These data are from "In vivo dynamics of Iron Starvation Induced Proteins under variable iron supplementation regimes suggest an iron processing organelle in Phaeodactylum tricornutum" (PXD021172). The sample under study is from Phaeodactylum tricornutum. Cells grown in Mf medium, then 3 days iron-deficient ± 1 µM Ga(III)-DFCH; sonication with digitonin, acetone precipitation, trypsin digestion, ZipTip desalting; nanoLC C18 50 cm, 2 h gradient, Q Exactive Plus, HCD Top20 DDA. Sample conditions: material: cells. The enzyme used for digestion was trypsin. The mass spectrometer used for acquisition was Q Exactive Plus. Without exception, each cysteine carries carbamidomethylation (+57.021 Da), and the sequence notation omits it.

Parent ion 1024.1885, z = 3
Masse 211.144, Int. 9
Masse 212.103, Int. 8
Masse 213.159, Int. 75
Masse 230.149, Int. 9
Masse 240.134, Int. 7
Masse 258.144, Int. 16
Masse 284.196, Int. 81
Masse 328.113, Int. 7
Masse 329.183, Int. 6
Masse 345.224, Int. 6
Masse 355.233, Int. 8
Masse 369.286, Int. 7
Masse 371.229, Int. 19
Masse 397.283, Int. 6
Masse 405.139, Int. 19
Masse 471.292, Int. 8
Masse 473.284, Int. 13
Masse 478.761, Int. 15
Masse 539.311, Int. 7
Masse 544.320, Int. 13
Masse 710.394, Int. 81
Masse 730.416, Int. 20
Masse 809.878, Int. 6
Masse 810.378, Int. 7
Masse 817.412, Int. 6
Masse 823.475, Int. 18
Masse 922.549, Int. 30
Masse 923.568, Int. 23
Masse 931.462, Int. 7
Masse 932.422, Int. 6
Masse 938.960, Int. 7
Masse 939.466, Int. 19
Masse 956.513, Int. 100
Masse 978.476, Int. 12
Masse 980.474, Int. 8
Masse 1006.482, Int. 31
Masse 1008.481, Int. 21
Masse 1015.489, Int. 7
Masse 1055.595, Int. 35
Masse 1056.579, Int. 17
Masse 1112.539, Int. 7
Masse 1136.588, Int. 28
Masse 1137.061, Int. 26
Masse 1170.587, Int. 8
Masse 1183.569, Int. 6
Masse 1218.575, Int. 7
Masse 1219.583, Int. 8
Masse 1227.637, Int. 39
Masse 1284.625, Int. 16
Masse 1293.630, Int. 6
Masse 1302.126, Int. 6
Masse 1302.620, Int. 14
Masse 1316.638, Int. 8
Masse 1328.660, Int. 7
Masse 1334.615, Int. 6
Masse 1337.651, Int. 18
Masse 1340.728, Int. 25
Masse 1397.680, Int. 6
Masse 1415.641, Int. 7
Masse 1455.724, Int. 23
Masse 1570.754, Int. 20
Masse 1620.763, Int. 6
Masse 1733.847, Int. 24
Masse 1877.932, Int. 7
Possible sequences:
#1 VLAIATDDPLAEKYN(+0.98)DIGDVPESVQAGIR, near certain, 98%
Elemental formula: C134H216N34O48 | Calculated monoisotopic mass: 3069.5506 Da | Explained intensity: 58% | Source protein: inorganic diphosphatase (PTTT1_LOCUS15833, A0A8J9S6N0) | Location: 105-133 | Organism: Phaeodactylum tricornutum | Precursor neutral mass: 3069.544 Da
Assigned peaks: 345.224 y3+ | 544.320 y5+ | 730.416 y7+ | 956.513 y9+ | 478.761 y9++ | 1055.595 y10+ | 1227.637 y12+ | 1340.728 y13+ | 1455.724 y14+ | 1570.754 y15+ | 1733.847 y16+ | 931.462 y17++ | 1136.588 y21++ | 1302.126 y24++ | 1337.651 y25++ | 213.159 b2+ | 284.196 b3+ | 397.283 b4+ | 1008.481 b19++ | 1293.630 y24-NH3++ | 1328.660 y25-H2O++ | 369.286 a4+ | 211.144 int PL | 230.149 int EK-CO | 240.134 int EK-H2O | 258.144 int EK | 328.113 int DDP | 329.183 int AEK | 1302.620 y24++ iso1